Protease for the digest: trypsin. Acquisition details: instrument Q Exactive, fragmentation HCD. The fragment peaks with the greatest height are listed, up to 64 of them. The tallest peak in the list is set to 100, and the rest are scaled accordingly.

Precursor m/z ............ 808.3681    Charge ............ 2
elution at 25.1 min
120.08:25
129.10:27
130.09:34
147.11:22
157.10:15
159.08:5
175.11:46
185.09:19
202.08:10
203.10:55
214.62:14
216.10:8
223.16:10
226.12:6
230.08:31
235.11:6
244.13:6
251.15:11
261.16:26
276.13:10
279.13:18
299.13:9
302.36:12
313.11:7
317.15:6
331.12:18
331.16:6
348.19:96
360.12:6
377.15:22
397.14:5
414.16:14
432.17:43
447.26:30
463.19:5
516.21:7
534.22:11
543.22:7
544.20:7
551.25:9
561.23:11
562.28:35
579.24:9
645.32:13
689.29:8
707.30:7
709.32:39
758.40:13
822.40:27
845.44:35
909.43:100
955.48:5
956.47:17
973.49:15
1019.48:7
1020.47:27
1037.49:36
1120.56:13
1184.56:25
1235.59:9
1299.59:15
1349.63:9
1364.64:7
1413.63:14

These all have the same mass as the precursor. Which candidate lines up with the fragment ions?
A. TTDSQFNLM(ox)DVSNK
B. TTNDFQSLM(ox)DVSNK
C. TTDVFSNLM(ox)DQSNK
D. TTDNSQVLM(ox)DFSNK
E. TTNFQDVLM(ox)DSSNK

Answer: B

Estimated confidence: 99%
Fragment ions: imm F 120.08; y1-H2O 129.10; y1-NH3 130.09; y1 147.11; a2 175.11; b2-H2O 185.09; internal-SN 202.08; b2 203.10; internal-TN 216.10; internal-ND 230.08; y2-NH3 244.13; y2 261.16; internal-FQ 276.13; b3-H2O 299.13; internal-TND-H2O 313.11; b3 317.15; internal-TND 331.12; y3-NH3 331.16; y3 348.19; internal-NDF 377.15; b4-H2O 414.16; b4 432.17; y4 447.26; internal-SLM(ox)D 463.19; a5 551.25; b5-H2O 561.23; y5 562.28; b5 579.24; y6-CH4SO 645.32; b6-H2O 689.29; b6 707.30; y6 709.32; y7-CH4SO 758.40; y7 822.40; y8-CH4SO 845.44; y8 909.43; y9-CH4SO 973.49; y9-H2O 1019.48; y9-NH3 1020.47; y9 1037.49; y10-CH4SO 1120.56; y10 1184.56; y11-CH4SO 1235.59; y11 1299.59; y12-CH4SO 1349.63; y12 1413.63